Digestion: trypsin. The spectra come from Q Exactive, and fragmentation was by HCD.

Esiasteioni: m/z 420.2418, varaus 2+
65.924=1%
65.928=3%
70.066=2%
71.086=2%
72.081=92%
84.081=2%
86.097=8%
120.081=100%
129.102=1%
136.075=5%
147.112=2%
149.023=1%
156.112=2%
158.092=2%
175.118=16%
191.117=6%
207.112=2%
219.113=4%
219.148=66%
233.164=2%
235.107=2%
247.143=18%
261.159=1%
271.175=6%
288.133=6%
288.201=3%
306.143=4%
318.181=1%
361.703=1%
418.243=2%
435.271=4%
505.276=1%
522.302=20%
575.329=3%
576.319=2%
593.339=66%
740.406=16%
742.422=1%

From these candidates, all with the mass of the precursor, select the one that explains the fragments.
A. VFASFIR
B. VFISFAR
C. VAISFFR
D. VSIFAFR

Best fit: A

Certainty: high, 99%
What each peak is:
ion	m/z
imm F	120.08
imm V	72.08
y5	593.34
a2	219.15
y4	522.30
b2	247.14
y6	740.41
y1	175.12
imm L/I	86.10
y2-17	271.18
FAS-18 internal	288.13
FA-28 internal	191.12
FA internal	219.11
y3	435.27
FAS internal	306.14
y5-18	575.33
y2	288.20
y1-17	158.09
y3-17	418.24
SF internal	235.11
SF-28 internal	207.11
FI-28 internal	233.16
FI internal	261.16
b3	318.18
y6-18^2	361.70
y4-17	505.28